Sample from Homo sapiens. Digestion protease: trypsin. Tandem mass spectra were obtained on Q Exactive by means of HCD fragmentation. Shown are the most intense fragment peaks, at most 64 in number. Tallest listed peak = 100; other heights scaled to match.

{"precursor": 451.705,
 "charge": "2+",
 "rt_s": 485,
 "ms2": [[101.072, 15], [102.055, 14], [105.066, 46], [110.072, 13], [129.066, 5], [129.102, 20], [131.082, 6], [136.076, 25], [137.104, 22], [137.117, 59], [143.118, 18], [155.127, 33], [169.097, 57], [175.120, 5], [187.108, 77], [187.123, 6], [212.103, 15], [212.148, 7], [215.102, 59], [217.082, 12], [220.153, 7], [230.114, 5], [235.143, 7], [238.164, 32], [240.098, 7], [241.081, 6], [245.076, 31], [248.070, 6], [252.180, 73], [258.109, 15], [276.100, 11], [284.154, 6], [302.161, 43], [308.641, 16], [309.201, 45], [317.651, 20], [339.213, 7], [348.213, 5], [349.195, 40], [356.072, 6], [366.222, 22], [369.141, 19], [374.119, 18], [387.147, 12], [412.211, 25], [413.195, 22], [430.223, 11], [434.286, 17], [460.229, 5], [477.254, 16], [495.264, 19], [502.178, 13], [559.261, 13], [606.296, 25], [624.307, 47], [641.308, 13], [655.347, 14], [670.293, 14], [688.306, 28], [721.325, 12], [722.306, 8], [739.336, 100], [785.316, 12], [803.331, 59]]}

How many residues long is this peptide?
Number of residues: 7.

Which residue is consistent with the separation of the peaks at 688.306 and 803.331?
The interval measures 115.025 and matches aspartate (D), residue mass 115.027.

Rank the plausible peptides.
  VDEEQM[+15.9949]K[+8.0142] (0.99)

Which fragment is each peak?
{"101.072": "imm. Q", "102.055": "imm. E", "137.117": "y1-H2O", "155.127": "y1", "187.108": "a2", "215.102": "b2", "238.164": "y2-CH4SO", "284.154": "y2-H2O", "302.161": "y2", "366.222": "y3-CH4SO", "374.119": "internal DEE", "412.211": "y3-H2O", "413.195": "y3-NH3", "430.223": "y3", "495.264": "y4-CH4SO", "502.178": "internal DEEQ", "559.261": "y4", "624.307": "y5-CH4SO", "670.293": "y5-H2O", "688.306": "y5", "739.336": "y6-CH4SO", "785.316": "y6-H2O", "803.331": "y6"}

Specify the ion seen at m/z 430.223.
At m/z 430.223: y3, corresponding to the last 3 residues (QMK), charge 1+.

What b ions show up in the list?
b2.

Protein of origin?
X-ray repair cross-complementing protein 5 (XRCC5, P13010), residues 326 to 332.